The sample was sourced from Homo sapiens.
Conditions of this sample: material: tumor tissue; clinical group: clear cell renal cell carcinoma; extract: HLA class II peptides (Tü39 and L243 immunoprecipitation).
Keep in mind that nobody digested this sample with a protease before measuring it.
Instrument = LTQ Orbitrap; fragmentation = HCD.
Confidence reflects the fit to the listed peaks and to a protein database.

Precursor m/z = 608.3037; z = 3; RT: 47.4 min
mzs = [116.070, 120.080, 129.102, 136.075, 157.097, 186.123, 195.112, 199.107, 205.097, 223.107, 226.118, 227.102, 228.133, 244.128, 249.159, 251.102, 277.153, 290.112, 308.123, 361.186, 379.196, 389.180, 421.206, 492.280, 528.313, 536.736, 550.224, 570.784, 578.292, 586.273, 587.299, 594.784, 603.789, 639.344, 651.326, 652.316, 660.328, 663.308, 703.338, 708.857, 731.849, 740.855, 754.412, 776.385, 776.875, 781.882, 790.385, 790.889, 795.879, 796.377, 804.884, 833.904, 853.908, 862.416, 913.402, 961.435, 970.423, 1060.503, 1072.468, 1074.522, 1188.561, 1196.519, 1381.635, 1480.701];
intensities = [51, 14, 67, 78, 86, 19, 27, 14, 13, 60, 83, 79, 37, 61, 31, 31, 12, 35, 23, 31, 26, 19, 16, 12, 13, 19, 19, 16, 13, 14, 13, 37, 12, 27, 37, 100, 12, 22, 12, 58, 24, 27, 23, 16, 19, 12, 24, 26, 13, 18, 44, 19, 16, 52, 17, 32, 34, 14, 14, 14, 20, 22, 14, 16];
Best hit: VGSYIYDRDPEGKVQP
Chance of being right: 99%
Modified residues: none
Error: -0.3 ppm
Protein's organism: Homo sapiens
Neutral mass: 1821.889 Da
Matched peaks: 116.070 -> y1 | 129.102 -> a2 | 136.075 -> imm Y | 157.097 -> b2 | 186.123 -> internal GK | 223.107 -> internal SY-CO | 226.118 -> b3-H2O | 227.102 -> y2-NH3 | 228.133 -> internal VQ | 244.128 -> b3 | 249.159 -> internal YI-CO | 251.102 -> internal SY | 277.153 -> internal YI | 290.112 -> internal GSY-H2O | 308.123 -> internal GSY | 389.180 -> b4-H2O | 421.206 -> internal GSYI | 528.313 -> y5 | 550.224 -> internal YDRD | 570.784 -> y10++ | 639.344 -> y6-H2O | 652.316 -> y11++ | 708.857 -> y12++ | 731.849 -> b13-H2O++ | 740.855 -> b13++ | 754.412 -> y7 | 781.882 -> b14-NH3++ | 790.385 -> b14++ | 790.889 -> b14++ isotope | 833.904 -> y14++ | 853.908 -> y15-NH3++ | 862.416 -> y15++ | 1480.701 -> b13